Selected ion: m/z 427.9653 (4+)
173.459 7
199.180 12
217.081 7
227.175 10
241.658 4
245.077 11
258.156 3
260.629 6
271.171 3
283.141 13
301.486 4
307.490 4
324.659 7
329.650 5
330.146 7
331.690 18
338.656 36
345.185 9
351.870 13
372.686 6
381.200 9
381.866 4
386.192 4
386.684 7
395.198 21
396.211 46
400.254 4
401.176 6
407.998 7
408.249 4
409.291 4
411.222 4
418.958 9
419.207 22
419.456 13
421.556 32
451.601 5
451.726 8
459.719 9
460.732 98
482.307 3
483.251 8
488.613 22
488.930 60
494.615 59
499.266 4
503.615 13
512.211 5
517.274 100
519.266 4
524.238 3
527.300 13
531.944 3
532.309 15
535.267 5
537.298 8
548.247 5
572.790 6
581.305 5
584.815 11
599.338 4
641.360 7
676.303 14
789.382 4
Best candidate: DERFQLEEFSPRR
Assignment confidence: confident
Modifications: none; Chemical formula: C74H113N23O24; Theoretical neutral mass: 1707.8329 Da; Error: -0.5 ppm; Bonds covered: 9 of 12; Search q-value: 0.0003; Measured neutral mass: 1707.832 Da; Order not fixed by the main ion series: S10-R13
Marked peaks:
- a2, 217.081
- b2, 245.077
- y4 2+, 258.156
- y7 3+, 307.490
- b5-H2O 2+, 329.650
- b5-NH3 2+, 330.146
- y5 2+, 331.690
- b5 2+, 338.656
- y8 3+, 345.185
- b6-H2O 2+, 386.192
- b6-NH3 2+, 386.684
- b6 2+, 395.198
- y6 2+, 396.211
- b3, 401.176
- y7-H2O 2+, 451.726
- b7 2+, 459.719
- y7 2+, 460.732
- y11 3+, 488.930
- y8 2+, 517.274
- b8 2+, 524.238
- y12 3+, 531.944
- b4, 548.247
- y9-NH3 2+, 572.790
- y9 2+, 581.305
- b5, 676.303
- b6, 789.382

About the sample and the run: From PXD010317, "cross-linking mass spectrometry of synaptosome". In terms of species, the sample is from Mus musculus. Experimental condition: run type: fraction series; strain: C57BL/6; material: hippocampus; extract: synaptosome fraction; treatment: DSSO cross-linking; fraction: SCX fraction 18. Digestion protease: trypsin. MS/MS on LTQ Orbitrap Elite, fragmentation by CID.